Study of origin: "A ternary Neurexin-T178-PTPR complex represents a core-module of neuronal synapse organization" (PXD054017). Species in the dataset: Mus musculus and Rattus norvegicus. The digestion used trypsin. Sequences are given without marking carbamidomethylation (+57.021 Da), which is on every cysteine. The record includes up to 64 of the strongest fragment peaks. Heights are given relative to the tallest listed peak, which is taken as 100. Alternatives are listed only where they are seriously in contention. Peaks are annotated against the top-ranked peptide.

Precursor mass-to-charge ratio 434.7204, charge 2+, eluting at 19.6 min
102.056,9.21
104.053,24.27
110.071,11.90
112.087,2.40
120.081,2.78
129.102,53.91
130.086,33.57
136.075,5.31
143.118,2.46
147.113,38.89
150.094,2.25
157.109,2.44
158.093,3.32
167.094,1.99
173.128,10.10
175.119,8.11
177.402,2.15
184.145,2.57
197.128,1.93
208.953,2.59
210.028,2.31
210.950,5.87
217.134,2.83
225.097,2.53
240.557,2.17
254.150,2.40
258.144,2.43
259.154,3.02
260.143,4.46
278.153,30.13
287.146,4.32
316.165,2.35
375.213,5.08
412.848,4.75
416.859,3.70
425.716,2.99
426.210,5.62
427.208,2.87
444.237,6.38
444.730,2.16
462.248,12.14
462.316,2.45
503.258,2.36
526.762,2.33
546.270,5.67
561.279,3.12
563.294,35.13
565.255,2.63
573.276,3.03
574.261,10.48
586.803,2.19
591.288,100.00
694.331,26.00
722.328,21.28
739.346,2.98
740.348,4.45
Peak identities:
y1 +K: 147.113
y2 +M: 278.153
b3 +RFA: 375.213
b4 +S: 462.248
b5 +E: 591.288
b6 +M: 722.328
y1-H2O: 129.102
y1-NH3: 130.086
y2-H2O: 260.143
b4-H2O: 444.237
b5-H2O: 573.276
b5-NH3: 574.261
a5: 563.294
a6: 694.331
p-H2O^2: 425.716
p-NH3^2: 426.210
immonium E: 102.056
immonium M: 104.053
immonium R-NH3: 112.087
immonium F: 120.081
Top hit: RFASEMK - 0.99
Elemental formula: C37H61N11O11S
Calculated monoisotopic mass: 867.4273 Da
Precursor mass error: -1.2 ppm
Share of listed intensity explained: 77%
Bonds covered: 4 of 6
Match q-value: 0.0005
Order not fixed by the main ion series: R1-A3